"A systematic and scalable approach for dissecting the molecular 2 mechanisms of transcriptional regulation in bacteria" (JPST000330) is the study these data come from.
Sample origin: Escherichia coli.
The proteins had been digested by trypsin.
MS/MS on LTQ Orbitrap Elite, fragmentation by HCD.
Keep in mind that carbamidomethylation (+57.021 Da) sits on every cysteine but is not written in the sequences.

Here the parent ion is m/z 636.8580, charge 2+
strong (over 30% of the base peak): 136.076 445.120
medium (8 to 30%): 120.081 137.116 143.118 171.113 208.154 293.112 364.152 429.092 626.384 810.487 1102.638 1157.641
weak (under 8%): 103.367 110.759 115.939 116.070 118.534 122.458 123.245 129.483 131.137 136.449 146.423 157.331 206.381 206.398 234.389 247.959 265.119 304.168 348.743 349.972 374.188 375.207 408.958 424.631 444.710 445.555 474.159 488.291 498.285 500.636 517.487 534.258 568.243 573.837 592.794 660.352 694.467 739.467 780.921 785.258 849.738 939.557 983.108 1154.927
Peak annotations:
  116.070 y1
  120.081 immonium F
  136.076 immonium Y
  143.118 a2
  171.113 b2
  304.168 int(GFV)
  364.152 int(YEA)
  534.258 b5
  626.384 y6
  739.467 y7
  810.487 y8
  939.557 y9
  1157.641 b11
Candidate sequences:
1) AVYEAIGFVAK(+8.01)P (99%)
Mods: a heavy SILAC label on K11
Theoretical neutral mass: 1271.7005 Da
Share of listed intensity explained: 34%
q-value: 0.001
From protein: Tryptophan--tRNA ligase (trpS, P67589)
Protein positions: 323-334
Taxon: Escherichia coli
Measured neutral mass: 1271.701 Da
Residues the ladder does not order: A1-V2, G7-K11